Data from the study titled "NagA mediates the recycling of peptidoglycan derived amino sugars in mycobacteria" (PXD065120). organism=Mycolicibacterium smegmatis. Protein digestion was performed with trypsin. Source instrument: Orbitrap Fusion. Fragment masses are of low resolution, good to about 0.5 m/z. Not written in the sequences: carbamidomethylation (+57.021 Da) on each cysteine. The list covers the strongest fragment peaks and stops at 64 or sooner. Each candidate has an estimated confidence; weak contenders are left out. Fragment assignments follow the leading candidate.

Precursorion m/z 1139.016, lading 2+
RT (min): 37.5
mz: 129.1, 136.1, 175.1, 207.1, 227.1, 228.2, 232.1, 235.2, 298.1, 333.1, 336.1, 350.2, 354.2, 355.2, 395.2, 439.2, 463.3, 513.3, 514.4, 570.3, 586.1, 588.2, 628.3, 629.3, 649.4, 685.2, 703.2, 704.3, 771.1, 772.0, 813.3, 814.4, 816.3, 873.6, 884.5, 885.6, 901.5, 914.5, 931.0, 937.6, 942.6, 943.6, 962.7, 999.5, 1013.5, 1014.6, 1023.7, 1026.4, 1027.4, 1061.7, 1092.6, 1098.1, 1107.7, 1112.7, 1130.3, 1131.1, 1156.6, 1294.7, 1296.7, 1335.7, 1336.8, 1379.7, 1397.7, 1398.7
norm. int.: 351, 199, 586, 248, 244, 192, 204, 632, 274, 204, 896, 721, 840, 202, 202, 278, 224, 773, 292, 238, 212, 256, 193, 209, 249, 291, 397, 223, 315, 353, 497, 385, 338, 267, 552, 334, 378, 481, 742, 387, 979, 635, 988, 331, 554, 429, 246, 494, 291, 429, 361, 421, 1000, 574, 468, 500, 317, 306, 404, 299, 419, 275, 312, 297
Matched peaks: 175.1: y1 +R, 439.2: y3 +YT, 813.3: y6 +PNY, 884.5: y7 +A, 1013.5: y8 +E, 1112.7: y9 +V, 962.7: y16++, 354.2: b3 +ESH, 588.2: b5 +PH, 703.2: b6 +D, 816.3: b7 +I, 336.1: b3-H2O, 570.3: b5-H2O, 685.2: b6-H2O, 1130.3: prec-H2O++, 136.1: Y immonium, 355.2: b3 isotope, 704.3: b6 isotope, 885.6: y7 isotope, 1014.6: y8 isotope
Possible sequences:
1) ESHPHDITM(ox)TVEAPNYYTR, high, 99%
Modifications: oxidation on M9
Molecular formula: C98H145N27O34S
Calculated monoisotopic mass: 2276.0168 Da
Bonds covered: 10 of 18
Source protein: Inosine-5'-monophosphate dehydrogenase (guaB, I7G4D6)
Location: 546-564
Neutral mass: 2276.017 Da
Order taken from the database: E1-H3, P4-H5, T8-T10, P14-Y16, Y17-T18